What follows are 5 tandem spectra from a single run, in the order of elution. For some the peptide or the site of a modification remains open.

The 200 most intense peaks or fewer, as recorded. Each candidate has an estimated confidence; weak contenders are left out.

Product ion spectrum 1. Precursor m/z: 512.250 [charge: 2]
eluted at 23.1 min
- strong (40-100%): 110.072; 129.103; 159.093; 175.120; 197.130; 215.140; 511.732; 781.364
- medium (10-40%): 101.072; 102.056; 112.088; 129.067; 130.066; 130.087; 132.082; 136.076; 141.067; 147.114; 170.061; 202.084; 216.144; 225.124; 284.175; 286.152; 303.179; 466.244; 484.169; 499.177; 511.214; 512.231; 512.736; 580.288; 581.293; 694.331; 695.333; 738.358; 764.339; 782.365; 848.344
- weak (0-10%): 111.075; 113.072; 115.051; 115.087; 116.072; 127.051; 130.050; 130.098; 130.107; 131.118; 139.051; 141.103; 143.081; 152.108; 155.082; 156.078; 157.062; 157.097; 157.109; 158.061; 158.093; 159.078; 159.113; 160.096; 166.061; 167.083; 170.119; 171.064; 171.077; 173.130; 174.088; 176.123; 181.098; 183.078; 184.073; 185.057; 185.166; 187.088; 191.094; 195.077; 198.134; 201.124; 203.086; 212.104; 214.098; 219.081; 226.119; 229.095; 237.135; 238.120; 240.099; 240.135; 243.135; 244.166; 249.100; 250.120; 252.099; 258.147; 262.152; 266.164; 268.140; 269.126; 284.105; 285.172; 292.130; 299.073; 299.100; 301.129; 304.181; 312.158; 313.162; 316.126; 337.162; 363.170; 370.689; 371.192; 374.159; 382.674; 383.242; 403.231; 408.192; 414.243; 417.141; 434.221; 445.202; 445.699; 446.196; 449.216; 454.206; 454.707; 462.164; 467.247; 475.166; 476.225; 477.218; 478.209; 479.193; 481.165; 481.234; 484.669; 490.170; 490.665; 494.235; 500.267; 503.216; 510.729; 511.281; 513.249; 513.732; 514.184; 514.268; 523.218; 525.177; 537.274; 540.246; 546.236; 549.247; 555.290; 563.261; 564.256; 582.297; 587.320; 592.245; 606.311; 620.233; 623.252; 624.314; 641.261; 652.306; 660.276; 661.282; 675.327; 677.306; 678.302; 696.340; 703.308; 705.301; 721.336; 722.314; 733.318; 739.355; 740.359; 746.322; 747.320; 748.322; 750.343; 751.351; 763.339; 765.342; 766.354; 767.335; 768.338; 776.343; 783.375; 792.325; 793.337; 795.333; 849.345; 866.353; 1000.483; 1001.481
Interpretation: ELSNNYQR - firm, 99%
PTMs: none
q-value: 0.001
Protein match: Mitochondrial thiamine pyrophosphate carrier 1 (TPC1, Q59Q36)
Measured neutral mass: 1022.485 Da
Identified fragments: 781.36 [y6] | 215.14 [a2] | 175.12 [y1] | 782.37 [y6 13C] | 580.29 [y4] | 694.33 [y5] | 466.24 [y3] | 303.18 [y2] | 102.06 [a1] | 136.08 [imm(Y)] | 286.15 [y2-17] | 764.34 [y6-17] | 225.12 [b2-18] | 202.08 [int. SN] | 101.07 [imm(Q)] | 112.09 [imm(R-17)] | 695.33 [y5 13C] | 581.29 [y4 13C] | 216.14 [a2 13C] | 243.14 [b2] | 783.38 [y6 13C2] | 677.31 [y5-17] | 563.26 [y4-17] | 467.25 [y3 13C] | 158.09 [y1-17] | 312.16 [b3-18] | 765.34 [y6-17 13C] | 449.22 [y3-17] | 184.07 [int. SN-18] | 201.12 [int. LS] | 176.12 [y1 13C] | 316.13 [int. SNN] | 229.10 [int. NN] | 304.18 [y2 13C] | 157.11 [y1-18] | 292.13 [int. YQ] | 174.09 [int. SN-28] | 173.13 [int. LS-28] | 540.25 [b5-18] | 285.17 [y2-18] | 582.30 [y4 13C2] | 703.31 [b6-18] | 696.34 [y5 13C2] | 203.09 [int. SN 13C] | 479.19 [int. SNNY] | 382.67 [y6-17^2]

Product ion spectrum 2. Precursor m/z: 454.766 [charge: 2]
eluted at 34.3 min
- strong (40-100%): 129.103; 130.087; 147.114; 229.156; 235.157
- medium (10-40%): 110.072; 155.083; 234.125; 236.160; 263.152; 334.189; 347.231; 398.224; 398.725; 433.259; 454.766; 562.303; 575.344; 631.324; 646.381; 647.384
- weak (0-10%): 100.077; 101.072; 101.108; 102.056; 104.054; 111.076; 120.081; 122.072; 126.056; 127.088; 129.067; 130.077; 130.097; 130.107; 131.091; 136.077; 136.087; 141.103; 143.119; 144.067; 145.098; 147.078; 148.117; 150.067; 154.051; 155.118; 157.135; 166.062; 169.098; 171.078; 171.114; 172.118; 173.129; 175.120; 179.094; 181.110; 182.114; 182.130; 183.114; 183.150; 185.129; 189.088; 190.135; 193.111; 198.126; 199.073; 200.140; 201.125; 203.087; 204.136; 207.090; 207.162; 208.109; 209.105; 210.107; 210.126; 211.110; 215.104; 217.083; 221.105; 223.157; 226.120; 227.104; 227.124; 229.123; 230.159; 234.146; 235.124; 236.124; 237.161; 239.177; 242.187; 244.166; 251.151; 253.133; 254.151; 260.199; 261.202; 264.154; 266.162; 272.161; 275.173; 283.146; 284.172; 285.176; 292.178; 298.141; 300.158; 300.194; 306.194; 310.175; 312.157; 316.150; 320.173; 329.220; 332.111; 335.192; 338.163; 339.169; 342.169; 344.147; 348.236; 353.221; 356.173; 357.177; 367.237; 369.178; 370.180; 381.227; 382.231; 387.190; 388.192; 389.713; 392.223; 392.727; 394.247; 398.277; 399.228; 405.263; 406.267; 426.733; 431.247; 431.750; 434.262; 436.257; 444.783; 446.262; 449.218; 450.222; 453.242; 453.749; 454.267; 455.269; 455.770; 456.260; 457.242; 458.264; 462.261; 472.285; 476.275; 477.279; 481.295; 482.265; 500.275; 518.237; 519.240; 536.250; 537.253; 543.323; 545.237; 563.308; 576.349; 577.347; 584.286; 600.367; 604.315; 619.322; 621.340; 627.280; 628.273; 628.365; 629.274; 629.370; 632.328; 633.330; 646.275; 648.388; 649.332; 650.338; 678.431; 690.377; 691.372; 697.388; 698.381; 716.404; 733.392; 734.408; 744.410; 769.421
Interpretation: ELYRLSK - tentative, 45%; DVPHLLSK - speculative, 5%; anything else - tentative, 50%
Measured neutral mass: 907.517 Da
Identified fragments under the best match: 147.11 [y1] | 130.09 [y1-17] | 129.10 [y1-18] | 347.23 [y3] | 454.77 [precursor^2] | 562.30 [b4] | 136.08 [imm(Y)] | 455.27 [precursor^2 13C] | 131.09 [y1-17 13C] | 148.12 [y1 13C] | 234.15 [y2] | 102.06 [a1] | 348.24 [y3 13C] | 563.31 [b4 13C] | 101.11 [imm(K)] | 744.41 [b6-18] | 455.77 [precursor^2 13C2] | 329.22 [y3-18]

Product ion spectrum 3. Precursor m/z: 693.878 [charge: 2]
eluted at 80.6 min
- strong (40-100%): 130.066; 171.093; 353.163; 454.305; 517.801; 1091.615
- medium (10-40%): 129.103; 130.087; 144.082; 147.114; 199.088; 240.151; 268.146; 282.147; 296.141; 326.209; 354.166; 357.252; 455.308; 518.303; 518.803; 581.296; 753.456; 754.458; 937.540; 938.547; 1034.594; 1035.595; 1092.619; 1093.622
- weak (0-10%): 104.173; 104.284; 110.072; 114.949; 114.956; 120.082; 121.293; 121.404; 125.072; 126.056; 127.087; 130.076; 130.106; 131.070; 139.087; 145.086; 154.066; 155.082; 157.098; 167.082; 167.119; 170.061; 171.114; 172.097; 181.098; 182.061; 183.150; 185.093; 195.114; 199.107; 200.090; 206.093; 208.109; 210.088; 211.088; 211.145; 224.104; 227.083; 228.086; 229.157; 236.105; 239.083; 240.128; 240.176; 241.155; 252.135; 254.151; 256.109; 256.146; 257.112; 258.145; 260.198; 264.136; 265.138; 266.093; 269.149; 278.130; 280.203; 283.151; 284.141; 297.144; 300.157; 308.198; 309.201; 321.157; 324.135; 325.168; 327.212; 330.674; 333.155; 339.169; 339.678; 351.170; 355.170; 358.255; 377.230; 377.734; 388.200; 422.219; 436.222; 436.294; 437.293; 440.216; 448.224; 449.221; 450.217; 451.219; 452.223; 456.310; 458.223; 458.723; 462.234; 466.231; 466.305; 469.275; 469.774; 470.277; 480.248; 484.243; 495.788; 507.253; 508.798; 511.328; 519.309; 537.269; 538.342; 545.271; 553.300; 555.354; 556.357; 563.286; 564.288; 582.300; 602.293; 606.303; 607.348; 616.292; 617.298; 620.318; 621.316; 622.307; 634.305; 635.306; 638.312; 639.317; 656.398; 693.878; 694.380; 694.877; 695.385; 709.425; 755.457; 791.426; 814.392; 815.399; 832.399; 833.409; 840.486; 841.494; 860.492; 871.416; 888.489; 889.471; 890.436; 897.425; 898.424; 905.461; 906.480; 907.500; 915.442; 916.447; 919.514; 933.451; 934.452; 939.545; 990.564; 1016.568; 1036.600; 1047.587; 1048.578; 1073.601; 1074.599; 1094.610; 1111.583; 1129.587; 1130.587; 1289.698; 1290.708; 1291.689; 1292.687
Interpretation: unidentified
Measured neutral mass: 1385.741 Da

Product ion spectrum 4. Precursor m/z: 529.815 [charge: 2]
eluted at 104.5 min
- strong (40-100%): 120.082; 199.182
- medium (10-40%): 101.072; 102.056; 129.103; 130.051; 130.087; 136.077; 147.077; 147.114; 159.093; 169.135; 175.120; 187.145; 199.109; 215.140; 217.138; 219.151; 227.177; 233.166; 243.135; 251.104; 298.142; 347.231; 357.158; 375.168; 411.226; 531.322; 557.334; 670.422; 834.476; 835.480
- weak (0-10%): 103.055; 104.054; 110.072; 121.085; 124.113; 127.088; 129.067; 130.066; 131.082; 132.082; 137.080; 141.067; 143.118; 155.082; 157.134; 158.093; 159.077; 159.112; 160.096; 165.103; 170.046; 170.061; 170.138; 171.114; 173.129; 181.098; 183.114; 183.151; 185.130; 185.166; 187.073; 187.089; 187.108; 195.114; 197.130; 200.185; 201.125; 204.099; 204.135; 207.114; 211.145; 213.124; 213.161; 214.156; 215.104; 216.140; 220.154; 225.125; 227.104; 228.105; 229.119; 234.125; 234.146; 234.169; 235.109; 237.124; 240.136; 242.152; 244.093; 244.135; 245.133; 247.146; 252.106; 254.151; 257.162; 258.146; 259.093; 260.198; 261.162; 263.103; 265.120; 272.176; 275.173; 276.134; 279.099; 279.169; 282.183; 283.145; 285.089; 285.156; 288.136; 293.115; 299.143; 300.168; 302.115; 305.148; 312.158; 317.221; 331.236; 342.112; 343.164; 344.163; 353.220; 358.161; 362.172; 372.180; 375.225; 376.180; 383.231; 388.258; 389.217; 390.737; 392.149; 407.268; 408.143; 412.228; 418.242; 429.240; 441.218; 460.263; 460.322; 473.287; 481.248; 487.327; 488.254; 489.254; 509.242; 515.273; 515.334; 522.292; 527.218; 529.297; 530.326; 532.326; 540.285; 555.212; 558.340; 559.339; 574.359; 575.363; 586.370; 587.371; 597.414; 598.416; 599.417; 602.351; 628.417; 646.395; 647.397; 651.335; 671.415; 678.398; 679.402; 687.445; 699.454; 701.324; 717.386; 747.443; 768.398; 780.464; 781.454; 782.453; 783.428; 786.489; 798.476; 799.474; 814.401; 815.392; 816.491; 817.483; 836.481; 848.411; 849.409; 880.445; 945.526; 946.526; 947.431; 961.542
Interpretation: LFQLPEALK - good, 85%; anything else - speculative, 15%
PTMs: none
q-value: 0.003
Protein match: PIN domain-containing protein (CAALFM_C401020CA, A0A1D8PL84)
Measured neutral mass: 1057.615 Da
Identified fragments: 120.08 [imm(F)] | 233.17 [a2] | 557.33 [y5] | 147.11 [y1] | 101.07 [imm(Q)] | 129.10 [y1-18] | 298.14 [int. PEA] | 130.09 [y1-17] | 102.06 [imm(E)] | 670.42 [y6] | 411.23 [int. LPEA] | 781.45 [y7-17] | 798.48 [y7] | 558.34 [y5 13C] | 121.09 [imm(F) 13C] | 260.20 [y2] | 261.16 [b2] | 331.24 [y3] | 234.17 [a2 13C] | 782.45 [y7-17 13C] | 389.22 [b3] | 799.47 [y7 13C] | 780.46 [y7-18] | 412.23 [int. LPEA 13C] | 559.34 [y5 13C2] | 299.14 [int. PEA 13C] | 390.74 [y7-18^2] | 279.17 [y5^2]

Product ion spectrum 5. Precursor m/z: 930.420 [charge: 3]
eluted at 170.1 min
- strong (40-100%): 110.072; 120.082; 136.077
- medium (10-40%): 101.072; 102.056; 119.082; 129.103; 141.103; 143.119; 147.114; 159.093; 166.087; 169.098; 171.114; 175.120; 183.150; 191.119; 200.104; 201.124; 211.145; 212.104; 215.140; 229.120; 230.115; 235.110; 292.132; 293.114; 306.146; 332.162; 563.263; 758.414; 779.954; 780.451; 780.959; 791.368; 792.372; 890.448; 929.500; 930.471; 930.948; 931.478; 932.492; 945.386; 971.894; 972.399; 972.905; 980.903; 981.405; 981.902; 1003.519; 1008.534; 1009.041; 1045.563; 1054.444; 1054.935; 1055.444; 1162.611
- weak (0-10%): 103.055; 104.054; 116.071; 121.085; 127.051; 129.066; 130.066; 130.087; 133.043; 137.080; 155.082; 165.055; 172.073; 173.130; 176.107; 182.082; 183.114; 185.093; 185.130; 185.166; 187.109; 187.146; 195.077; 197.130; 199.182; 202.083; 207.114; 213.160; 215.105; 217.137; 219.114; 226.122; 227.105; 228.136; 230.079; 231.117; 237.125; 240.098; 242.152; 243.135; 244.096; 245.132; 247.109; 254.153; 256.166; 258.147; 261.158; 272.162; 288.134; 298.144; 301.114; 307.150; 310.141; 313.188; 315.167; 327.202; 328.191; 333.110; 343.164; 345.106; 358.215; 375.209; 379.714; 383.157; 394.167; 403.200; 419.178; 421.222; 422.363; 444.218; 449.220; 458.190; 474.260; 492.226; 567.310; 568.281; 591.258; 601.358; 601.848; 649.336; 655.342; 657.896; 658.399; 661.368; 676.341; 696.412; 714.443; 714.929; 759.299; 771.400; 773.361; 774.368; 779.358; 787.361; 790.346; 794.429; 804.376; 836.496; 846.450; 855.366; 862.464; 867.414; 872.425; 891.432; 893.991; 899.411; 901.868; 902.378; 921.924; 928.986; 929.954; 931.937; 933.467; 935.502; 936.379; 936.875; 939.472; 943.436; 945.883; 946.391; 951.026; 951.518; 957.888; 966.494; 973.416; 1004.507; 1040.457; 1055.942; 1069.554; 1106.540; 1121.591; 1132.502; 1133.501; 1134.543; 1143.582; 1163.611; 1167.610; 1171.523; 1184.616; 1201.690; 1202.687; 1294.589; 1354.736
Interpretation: unidentified
Measured neutral mass: 2788.238 Da

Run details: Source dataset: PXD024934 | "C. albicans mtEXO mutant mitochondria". This sample is of Candida albicans origin. Sample conditions: material: isolated mitochondria; extract: FASP trypsin digest. Digestion enzyme: trypsin. MS2 spectra: HCD, acquired on LTQ Orbitrap Elite.